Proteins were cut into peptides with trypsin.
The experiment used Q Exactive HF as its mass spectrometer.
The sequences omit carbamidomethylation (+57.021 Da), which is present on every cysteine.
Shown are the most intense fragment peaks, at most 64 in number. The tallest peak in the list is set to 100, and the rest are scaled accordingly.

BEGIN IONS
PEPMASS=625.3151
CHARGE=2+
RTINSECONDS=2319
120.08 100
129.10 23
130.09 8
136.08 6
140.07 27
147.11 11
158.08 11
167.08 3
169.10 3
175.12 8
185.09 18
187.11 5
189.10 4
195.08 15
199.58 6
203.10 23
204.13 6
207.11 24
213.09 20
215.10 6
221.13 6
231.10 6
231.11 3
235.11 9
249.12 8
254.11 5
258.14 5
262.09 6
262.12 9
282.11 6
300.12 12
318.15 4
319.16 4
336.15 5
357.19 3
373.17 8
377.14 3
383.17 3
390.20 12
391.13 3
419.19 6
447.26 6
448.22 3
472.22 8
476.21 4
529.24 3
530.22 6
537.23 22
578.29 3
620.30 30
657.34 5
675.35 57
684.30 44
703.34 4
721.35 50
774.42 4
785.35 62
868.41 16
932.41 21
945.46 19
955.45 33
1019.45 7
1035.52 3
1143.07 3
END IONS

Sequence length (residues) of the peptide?
11 residues long.

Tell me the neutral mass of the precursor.
That works out to 1248.616 Da: (m/z − 1.00728) × 2.

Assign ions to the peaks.
y1	147.11
y2	204.13
y3	319.16
y4	447.26
y5	578.29
y6	675.35
y7	774.42
y9	1035.52
b2	215.10
b4	476.21
y1-H2O	129.10
y1-NH3	130.09
y6-H2O	657.34
a2	187.11
a4	448.22
internal PMK	357.19
internal DFN	377.14
internal PMKD	472.22
internal PMKDG	529.24
immonium F	120.08

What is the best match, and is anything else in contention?
VDFNVPMKDGK
Confidence: 99%
Likely also present: ETSFTFM(ox)NEK (2+, m/z 625.27): b2 231.10, y3 390.20, y4 537.23, y5 684.30, y6 785.35, y7 932.41, y8 1019.45